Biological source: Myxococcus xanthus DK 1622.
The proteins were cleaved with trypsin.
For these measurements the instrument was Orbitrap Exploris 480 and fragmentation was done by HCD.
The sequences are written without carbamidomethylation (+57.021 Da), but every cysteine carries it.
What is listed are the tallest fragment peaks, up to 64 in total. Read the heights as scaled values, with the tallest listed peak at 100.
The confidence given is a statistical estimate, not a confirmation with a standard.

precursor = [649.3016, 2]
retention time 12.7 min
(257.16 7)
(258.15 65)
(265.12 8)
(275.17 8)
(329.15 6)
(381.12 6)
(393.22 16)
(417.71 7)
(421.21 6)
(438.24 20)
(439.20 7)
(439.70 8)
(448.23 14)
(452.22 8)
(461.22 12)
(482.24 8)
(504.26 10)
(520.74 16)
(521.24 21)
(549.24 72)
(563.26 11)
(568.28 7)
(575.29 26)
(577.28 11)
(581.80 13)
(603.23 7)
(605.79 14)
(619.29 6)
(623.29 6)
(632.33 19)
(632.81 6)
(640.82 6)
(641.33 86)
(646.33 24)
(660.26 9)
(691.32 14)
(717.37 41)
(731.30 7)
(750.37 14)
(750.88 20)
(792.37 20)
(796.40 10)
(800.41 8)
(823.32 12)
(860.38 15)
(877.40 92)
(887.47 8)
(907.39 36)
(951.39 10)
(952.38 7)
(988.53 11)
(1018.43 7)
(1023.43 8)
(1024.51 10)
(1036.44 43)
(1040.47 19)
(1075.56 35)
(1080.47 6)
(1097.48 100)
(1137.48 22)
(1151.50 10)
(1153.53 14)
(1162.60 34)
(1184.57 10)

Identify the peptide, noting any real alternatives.
SLGYCAAHYQK [0.99]

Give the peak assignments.
275.17 [y2], 438.24 [y3], 575.29 [y4], 646.33 [y5], 717.37 [y6], 877.40 [y7], 439.20 [y7²⁺], 1040.47 [y8], 520.74 [y8²⁺], 1097.48 [y9], 549.24 [y9²⁺], 605.79 [y10²⁺], 258.15 [b3], 421.21 [b4], 860.38 [b8], 1023.43 [b9], 1151.50 [b10], 257.16 [y2-H2O], 1080.47 [y9-NH3], 393.22 [a4], 381.12 [int. GYC], 439.70 [y7²⁺ isotope]

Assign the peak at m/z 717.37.
m/z 717.37 is identified as y6, representing the last 6 residues (AAHYQK), charge 1+.